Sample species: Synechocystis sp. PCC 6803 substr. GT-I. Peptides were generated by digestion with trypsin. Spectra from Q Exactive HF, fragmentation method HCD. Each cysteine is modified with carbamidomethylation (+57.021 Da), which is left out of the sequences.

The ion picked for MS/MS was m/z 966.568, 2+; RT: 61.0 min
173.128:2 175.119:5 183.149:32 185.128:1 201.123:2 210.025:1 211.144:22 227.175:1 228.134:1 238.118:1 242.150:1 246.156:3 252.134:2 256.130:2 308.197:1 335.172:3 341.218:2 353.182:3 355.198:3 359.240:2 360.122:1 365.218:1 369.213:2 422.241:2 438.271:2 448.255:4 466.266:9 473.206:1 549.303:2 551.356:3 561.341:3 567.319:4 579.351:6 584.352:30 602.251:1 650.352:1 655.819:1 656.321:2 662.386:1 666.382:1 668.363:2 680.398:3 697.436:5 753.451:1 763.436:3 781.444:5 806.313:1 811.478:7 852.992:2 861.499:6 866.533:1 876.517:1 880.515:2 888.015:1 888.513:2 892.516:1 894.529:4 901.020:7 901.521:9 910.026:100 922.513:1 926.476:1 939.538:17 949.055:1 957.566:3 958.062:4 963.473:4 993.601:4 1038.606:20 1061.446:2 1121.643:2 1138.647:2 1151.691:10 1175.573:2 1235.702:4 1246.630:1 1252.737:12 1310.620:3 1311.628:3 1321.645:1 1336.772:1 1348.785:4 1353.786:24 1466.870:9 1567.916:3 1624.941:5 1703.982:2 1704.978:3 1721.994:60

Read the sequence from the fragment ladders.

A precursor at m/z 966.568 with charge 2+ means a neutral mass of 1931.121 Da.

The y series goes from the C-terminus, and its starting value is water plus a proton (19.018):
y1 175.119: +156.101 = R
y2 246.156: +71.037 = A
y3 359.240: +113.084 = L/I
y5 584.352: +225.112 = a gap, perhaps P + Q
y6 697.436: +113.084 = L/I
y7 811.478: +114.042 = N
y8 939.538: +128.060 = Q
y9 1038.606: +99.068 = V
y10 1151.691: +113.085 = L/I
y11 1252.737: +101.046 = T
y12 1353.786: +101.049 = T
y13 1466.870: +113.084 = L/I
y14 1567.916: +101.046 = T
y15 1624.941: +57.025 = G
y16 1721.994: +97.053 = P
The last y ion falls 210.13 short of MH+, which corresponds to a gap, perhaps L/I + P

The b series is read from the N-terminus and starts from a proton (1.007):
b2 211.144: +210.137 = a gap, perhaps L/I + P
b3 308.197: +97.053 = P
b4 365.218: +57.021 = G
b5 466.266: +101.048 = T
b6 579.351: +113.085 = L/I
b7 680.398: +101.047 = T
b8 781.444: +101.046 = T
b9 894.529: +113.085 = L/I
b10 993.601: +99.072 = V
b12 1235.702: +242.101 = a gap, perhaps N + Q
b13 1348.785: +113.083 = L/I

Together the steps give {210.137}PGTLTTLVQNL{225.112}LAR, with each open stretch written as its mass. Read L as L or I.

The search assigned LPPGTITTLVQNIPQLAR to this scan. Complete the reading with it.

210.137 Da is LP, whose residues add up to 210.137.
225.112 Da is PQ, whose residues add up to 225.111.
Its calculated mass is 1931.120 Da, and the precursor gives 1931.121.

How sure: 0.99
Peak annotations: y17 2+ = 910.03, y16 = 1721.99, a2 = 183.15, y5 = 584.35, y12 = 1353.79, b2 = 211.14, y9 = 1038.61, y8 = 939.54, y11 = 1252.74, y10 = 1151.69, b5 = 466.27, y17-NH3 2+ = 901.52, y13 = 1466.87, y7 = 811.48, y17-H2O 2+ = 901.02, y16 2+ = 861.50, b6 = 579.35, y1 = 175.12, b8 = 781.44, y15 = 1624.94, y6 = 697.44, b13 = 1348.79, p-NH3 2+ = 958.06, y5-NH3 = 567.32, b10 = 993.60, b5-H2O = 448.26, b9 = 894.53, b12 = 1235.70, y14 = 1567.92, internal PPGT = 353.18, b8-H2O = 763.44, y2 = 246.16, b6-H2O = 561.34, a6 = 551.36, p-H2O 2+ = 957.57, y16-NH3 = 1704.98, b7 = 680.40, internal PPG = 252.13, y16-H2O = 1703.98, internal PGT = 256.13, a5 = 438.27, internal LVQ = 341.22, y16-NH3 2+ = 852.99, y3 = 359.24, internal PGTI = 369.21, a9 = 866.53, b4 = 365.22, y8-NH3 = 922.51, b7-H2O = 662.39, internal VQ = 228.13, b9-H2O = 876.52, internal PGT-H2O = 238.12, b3 = 308.20, internal LA = 185.13, internal QL = 242.15, a8 = 753.45